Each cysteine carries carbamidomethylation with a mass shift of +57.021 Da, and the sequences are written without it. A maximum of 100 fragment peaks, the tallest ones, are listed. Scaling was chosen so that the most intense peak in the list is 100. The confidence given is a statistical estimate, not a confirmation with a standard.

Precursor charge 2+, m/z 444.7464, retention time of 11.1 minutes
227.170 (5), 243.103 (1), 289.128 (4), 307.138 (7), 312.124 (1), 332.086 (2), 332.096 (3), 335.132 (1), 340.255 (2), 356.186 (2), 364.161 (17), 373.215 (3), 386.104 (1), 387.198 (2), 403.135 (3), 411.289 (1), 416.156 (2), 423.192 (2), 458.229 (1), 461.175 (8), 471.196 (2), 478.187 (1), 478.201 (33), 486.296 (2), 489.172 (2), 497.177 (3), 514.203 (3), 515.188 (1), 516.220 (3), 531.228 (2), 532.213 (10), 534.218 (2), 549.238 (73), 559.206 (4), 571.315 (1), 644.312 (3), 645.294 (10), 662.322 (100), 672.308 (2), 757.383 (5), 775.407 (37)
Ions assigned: 307.138 [y2 +CK] | 364.161 [y3 +G] | 478.201 [y4 +N] | 549.238 [y5 +A] | 662.322 [y6 +I] | 775.407 [y7 +L] | 227.170 [b2 +IL] | 340.255 [b3 +I] | 411.289 [b4 +A] | 289.128 [y2-H2O] | 461.175 [y4-NH3] | 532.213 [y5-NH3] | 645.294 [y6-NH3] | 332.096 [internal NGC] | 356.186 [internal IANG] | 403.135 [internal ANGC]
Top candidate: ILIANGCK
Probability correct: 99%
Modifications: only the fixed ones
Molecular formula: C38H69N11O11S
Error: -13.1 ppm
Share of listed intensity explained: 86%
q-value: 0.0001
Observed mass: 887.478 Da
Stretches of unproven order: C7-K8

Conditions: Digest: trypsin.